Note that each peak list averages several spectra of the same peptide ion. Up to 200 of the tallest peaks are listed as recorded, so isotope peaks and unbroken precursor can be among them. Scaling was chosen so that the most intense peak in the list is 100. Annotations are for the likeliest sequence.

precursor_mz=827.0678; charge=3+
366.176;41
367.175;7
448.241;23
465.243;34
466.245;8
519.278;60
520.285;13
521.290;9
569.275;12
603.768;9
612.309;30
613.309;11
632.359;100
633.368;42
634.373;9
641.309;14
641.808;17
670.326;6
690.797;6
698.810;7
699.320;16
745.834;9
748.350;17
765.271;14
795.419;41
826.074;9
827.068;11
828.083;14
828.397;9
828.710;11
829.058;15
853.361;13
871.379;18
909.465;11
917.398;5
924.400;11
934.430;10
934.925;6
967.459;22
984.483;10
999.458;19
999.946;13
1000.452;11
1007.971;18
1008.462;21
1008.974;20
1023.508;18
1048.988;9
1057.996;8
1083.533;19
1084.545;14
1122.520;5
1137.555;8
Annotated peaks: 448.241 y(4), 519.278 y(5) +A, 632.359 y(6) +L, 795.419 y(7) +Y, 909.465 y(8) +N, 1023.508 y(9) +N, 1137.555 y(10) +N, 569.275 y(10)(2+), 641.309 y(12)(2+) +SG, 698.810 y(13)(2+) +D, 748.350 y(14)(2+) +V, 934.430 y(18)(2+), 1007.971 y(19)(2+) +F, 366.176 b(3) +AFF, 465.243 b(4) +V, 612.309 b(5) +F, 871.379 b(8) +GDS, 984.483 b(9) +L, 1083.533 b(10) +V, 999.458 y(19)-17(2+), 1048.988 y(20)-17(2+), 1122.520 y(21)-17(2+), 853.361 b(8)-18, 367.175 b(3) iso1, 466.245 b(4) iso1, 520.285 y(5) iso1, 521.290 y(5) iso2, 613.309 b(5) iso1, 633.368 y(6) iso1, 634.373 y(6) iso2, 641.808 y(12)(2+) iso1, 934.925 y(18)(2+) iso1, 999.946 y(19)-17(2+) iso1, 1000.452 y(19)-17(2+) iso2, 1008.462 y(19)(2+) iso1, 1008.974 y(19)(2+) iso2, 1084.545 b(10) iso1
First choice: AFFVFGDSLVDSGNNNYLATTAR - near certain
Mods: none
Molecular formula: C111H163N29O36
Monoisotopic mass: 2478.1816 Da
Cleavages seen: 14 of 22
Order taken from the database: A1-F3, G6-S8, S12-G13, T20-R23

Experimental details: Organism(s): Zea mays. Fragmentation used: CID.